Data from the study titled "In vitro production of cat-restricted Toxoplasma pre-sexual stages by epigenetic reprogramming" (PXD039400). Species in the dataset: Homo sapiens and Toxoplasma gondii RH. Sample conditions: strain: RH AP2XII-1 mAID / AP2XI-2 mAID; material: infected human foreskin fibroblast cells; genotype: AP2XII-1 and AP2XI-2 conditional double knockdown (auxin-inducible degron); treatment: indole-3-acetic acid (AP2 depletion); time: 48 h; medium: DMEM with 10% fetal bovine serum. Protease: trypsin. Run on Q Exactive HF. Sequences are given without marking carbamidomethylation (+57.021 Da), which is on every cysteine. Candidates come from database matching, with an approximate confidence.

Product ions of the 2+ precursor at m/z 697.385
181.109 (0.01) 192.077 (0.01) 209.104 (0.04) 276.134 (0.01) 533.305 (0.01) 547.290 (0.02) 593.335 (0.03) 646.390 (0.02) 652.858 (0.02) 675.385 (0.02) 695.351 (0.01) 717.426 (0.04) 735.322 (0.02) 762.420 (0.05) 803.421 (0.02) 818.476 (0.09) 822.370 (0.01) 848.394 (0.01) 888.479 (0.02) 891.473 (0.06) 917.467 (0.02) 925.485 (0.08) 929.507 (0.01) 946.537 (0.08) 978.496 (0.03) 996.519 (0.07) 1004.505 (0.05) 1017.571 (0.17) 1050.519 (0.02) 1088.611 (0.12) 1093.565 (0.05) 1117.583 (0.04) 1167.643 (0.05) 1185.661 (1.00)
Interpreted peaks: 533.305 is y5 | 646.390 is y6 | 717.426 is y7 | 818.476 is y8 | 946.537 is y9 | 1017.571 is y10 | 1088.611 is y11 | 1185.661 is y12 | 593.335 is y12^2+ | 209.104 is b2 | 929.507 is y9-NH3 | 1167.643 is y12-H2O | 652.858 is y13-H2O^2+ | 181.109 is a2
Putative peptide: AHPAAQTALSSALR
Confidence: almost certain, 99%
Lower-ranked matches: -
Elemental formula: C59H100N20O19; Calculated mass: 1392.7474 Da; Explained intensity: 73%; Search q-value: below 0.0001; Protein match: glutamine--tRNA ligase (BN1205_007070, B6KTZ0); Protein positions: 177-190; Protein's organism: Toxoplasma gondii; Neutral mass: 1392.755 Da